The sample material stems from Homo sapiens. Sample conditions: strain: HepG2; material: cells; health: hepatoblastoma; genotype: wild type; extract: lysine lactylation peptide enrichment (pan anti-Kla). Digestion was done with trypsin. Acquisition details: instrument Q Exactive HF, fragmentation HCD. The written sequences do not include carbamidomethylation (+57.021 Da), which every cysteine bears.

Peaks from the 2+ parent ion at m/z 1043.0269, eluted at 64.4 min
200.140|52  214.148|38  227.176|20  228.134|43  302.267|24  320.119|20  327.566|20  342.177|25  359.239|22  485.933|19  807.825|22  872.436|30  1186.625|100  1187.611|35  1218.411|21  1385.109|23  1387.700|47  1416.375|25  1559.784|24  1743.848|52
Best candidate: NINPSTANSPK[+72.0211]CQELALR - doubtful
Neutral mass: 2084.039 Da
Peak labels: a(2) 200.14, b(2) 228.13, b(3) 342.18, y(3) 359.24, y(15)++ 872.44, y(9) 1186.63, y(11) 1387.70, y(13) 1559.78